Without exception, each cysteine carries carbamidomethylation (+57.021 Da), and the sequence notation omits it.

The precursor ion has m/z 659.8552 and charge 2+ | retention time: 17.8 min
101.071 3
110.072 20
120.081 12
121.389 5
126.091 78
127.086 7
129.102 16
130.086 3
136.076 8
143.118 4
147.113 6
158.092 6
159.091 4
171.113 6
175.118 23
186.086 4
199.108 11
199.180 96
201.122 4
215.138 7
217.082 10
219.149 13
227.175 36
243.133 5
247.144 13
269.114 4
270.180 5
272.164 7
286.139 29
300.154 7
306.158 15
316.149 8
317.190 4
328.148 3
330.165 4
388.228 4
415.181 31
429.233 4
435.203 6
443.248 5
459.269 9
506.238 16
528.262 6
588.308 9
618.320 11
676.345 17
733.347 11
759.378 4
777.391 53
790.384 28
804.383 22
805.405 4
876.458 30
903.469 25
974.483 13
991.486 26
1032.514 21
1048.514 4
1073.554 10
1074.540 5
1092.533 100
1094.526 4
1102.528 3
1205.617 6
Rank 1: IITDVTK(ac)AEMR - 99%
Error: -0.3 ppm | Intensity explained: 57% | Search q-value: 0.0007 | Protein match: Ketol-acid reductoisomerase (NADP(+)) 2 (ilvC2, Q9FBT8) | Residues: 266-276 | Measured neutral mass: 1317.696 Da | Residues the ladder does not order: none
Assigned peaks: 1092.53 is y9, 199.18 is a2, 126.09 is K(ac)-NH3 immonium, 777.39 is y6, 227.18 is b2, 876.46 is y7, 991.49 is y8, 175.12 is y1, 676.35 is y5, 506.24 is y4, 306.16 is y2, 217.08 is internal-TD, 316.15 is internal-TDV, 215.14 is internal-IT, 435.20 is y3, 158.09 is y1-NH3, 1205.62 is y10, 443.25 is b4, 143.12 is K(ac) immonium, 759.38 is y6-H2O, 429.23 is internal-ITDV, 330.17 is y5-NH3²⁺, 201.12 is internal-VT

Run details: This sample is of Streptomyces coelicolor origin. The digest was prepared with trypsin. The fragmentation method was HCD, and the measurements were made on Q Exactive HF-X.